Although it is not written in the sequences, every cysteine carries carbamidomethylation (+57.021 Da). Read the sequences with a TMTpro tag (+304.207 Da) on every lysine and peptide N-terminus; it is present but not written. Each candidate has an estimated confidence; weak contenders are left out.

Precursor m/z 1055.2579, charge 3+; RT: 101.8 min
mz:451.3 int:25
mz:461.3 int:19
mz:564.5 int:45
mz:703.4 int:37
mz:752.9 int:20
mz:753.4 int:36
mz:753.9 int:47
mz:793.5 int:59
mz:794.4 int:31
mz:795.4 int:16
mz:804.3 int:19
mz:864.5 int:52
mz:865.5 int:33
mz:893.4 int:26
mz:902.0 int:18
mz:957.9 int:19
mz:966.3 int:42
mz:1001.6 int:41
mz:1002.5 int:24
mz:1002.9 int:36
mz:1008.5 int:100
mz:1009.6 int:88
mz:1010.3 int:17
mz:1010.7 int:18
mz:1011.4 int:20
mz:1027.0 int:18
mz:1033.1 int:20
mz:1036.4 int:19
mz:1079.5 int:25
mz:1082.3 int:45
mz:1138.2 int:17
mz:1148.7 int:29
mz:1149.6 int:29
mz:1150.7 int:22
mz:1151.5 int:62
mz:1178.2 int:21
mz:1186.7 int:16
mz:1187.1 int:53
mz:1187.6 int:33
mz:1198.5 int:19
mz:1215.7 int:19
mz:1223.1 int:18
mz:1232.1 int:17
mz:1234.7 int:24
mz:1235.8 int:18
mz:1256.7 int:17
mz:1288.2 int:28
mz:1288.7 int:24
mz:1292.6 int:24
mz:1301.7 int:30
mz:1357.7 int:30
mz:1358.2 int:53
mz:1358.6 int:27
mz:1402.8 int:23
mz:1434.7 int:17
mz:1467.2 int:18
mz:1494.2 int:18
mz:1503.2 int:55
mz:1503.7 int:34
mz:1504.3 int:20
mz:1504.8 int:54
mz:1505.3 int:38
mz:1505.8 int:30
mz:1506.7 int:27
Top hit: GVEITGFPEAQALGLEVFHAGTALK, probability 0.99
Bonds covered: 11 of 24
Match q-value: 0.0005
Taxon: Homo sapiens
Order taken from the database: G1-V2, E3-I4, G6-E9, A10-A12, L13-V17, G21-A23
Identified fragments:
451.3 y1
461.3 b2
564.5 y2
703.4 b4
752.9 b12^2+
793.5 y5
794.4 y5 iso1
804.3 b5
864.5 y6
865.5 y6 iso1
902.0 y23^3+
1001.6 y7
1002.5 y7 iso1
1008.5 b7 or b17^2+
1082.3 b18^2+
1148.7 y8
1234.7 b9
1235.8 b9 iso1
1256.7 b22-NH3^2+ or b22-H2O^2+
1357.7 b24^2+
1504.8 b12

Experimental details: Sample origin: Homo sapiens. The sample: material: cultured cells; mixed conditions: mesothelioma patient-derived cell lines 7T, 8T, 13T and healthy primary control cells. Protease used: trypsin. Fragmentation: CID; instrument: Orbitrap Fusion Lumos. Fragment m/z values are accurate only to about 0.5.